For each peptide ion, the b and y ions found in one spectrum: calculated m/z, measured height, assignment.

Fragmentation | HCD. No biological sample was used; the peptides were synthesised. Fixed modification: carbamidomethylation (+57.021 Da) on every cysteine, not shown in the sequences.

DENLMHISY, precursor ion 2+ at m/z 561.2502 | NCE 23
182.081 : 72.0% y1
245.077 : 70.0% b2
269.113 : 50.0% y2
359.120 : 44.0% b3
382.197 : 15.0% y3
427.197 : 3.0% b7 2+
439.215 : 12.0% y7 2+
470.713 : 15.0% b8 2+
472.204 : 24.0% b4
503.737 : 3.0% y8 2+
519.256 : 23.0% y4
603.244 : 5.0% b5
650.297 : 62.0% y5
740.303 : 21.0% b6
763.381 : 30.0% y6
853.387 : 38.0% b7
877.424 : 100.0% y7
940.419 : 57.0% b8

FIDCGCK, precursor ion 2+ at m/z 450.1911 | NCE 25
261.160 : 11.0% b2
307.143 : 2.0% y2
364.165 : 4.0% y3
376.187 : 2.0% b3
376.657 : 2.0% y6 2+
524.196 : 13.0% y4
639.223 : 100.0% y5
752.307 : 17.0% y6

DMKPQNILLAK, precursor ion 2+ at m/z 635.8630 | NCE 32
147.113 : 15.0% y1
218.150 : 20.0% y2
247.075 : 3.0% b2
331.234 : 8.0% y3
357.666 : 2.0% b6 2+
375.170 : 2.0% b3
414.208 : 4.0% b7 2+
444.318 : 8.0% y4
448.782 : 17.0% y8 2+
470.750 : 2.0% b8 2+
472.222 : 1.0% b4
512.829 : 30.0% y9 2+
557.402 : 2.0% y5
578.350 : 11.0% y10 2+
671.445 : 5.0% y6
714.324 : 5.0% b6
799.504 : 3.0% y7
827.408 : 7.0% b7
896.556 : 100.0% y8
940.492 : 7.0% b8
1024.651 : 4.0% y9
1053.576 : 3.0% b9
1124.613 : 1.0% b10

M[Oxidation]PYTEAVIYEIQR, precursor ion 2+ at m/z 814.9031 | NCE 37
175.119 : 41.0% y1
245.095 : 32.0% b2
303.178 : 13.0% y2
408.159 : 25.0% b3
416.262 : 36.0% y3
496.282 : 2.0% y8 2+
509.206 : 3.0% b4
545.304 : 18.0% y4
638.249 : 3.0% b5
708.367 : 60.0% y5
808.355 : 1.0% b7
821.452 : 85.0% y6
920.520 : 64.0% y7
991.557 : 82.0% y8
1120.600 : 65.0% y9
1221.647 : 100.0% y10
1384.711 : 38.0% y11
1481.763 : 16.0% y12

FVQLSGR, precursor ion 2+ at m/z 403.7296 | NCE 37
175.119 : 26.0% y1
232.140 : 14.0% y2
247.144 : 8.0% b2
319.172 : 50.0% y3
375.203 : 2.0% b3
432.257 : 61.0% y4
560.315 : 100.0% y5
659.383 : 21.0% y6

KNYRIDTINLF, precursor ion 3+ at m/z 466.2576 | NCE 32
136.074 : 32.0% imm Y
166.086 : 100.0% y1
243.145 : 2.0% b2
279.170 : 7.0% y2
395.714 : 14.0% b6 2+
446.238 : 38.0% b7 2+
502.780 : 25.0% b8 2+
559.801 : 47.0% b9 2+
562.310 : 4.0% b4
616.343 : 4.0% b10 2+
675.394 : 2.0% b5
790.421 : 12.0% b6
891.468 : 17.0% b7
1004.552 : 15.0% b8
1118.595 : 21.0% b9